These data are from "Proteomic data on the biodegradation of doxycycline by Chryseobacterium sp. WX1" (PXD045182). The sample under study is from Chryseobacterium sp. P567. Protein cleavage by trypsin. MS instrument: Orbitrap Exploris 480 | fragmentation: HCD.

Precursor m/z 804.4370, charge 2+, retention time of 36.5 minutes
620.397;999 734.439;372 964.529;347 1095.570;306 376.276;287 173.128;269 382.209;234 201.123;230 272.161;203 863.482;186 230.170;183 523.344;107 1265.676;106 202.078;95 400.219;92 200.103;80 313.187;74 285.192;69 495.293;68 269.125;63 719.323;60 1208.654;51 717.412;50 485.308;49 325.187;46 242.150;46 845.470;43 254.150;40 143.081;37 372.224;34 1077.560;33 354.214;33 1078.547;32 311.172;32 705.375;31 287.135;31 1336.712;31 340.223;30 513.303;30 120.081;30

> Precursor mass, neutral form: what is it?
First m/z − 1.00728, then × 2: 1606.859 Da.

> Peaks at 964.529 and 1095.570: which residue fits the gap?
That is a gap of 131.041, so it matches methionine (M) (residue mass 131.040).

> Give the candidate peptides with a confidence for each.
SIAAGLMTENPFK(+229.16) (confident)

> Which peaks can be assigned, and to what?
120.08 = Imm-F, 143.08 = internal-AA, 173.13 = a2, 200.10 = internal-AAG, 201.12 = b2, 230.17 = whole tag, 242.15 = internal-AGL, 254.15 = b3-H2O, 272.16 = b3, 313.19 = internal-IAAG, 325.19 = b4-H2O, 372.22 = a5, 376.28 = y1, 382.21 = b5-H2O, 400.22 = b5, 485.31 = a6, 495.29 = b6-H2O, 513.30 = b6, 523.34 = y2, 620.40 = y3, 717.41 = y4-NH3, 734.44 = y4, 845.47 = y5-H2O, 863.48 = y5, 964.53 = y6, 1077.56 = y7-H2O, 1078.55 = y7-NH3, 1095.57 = y7, 1208.65 = y8, 1265.68 = y9, 1336.71 = y10

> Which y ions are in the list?
y1, y2, y3, y4, y5, y6, y7, y8, y9 and y10.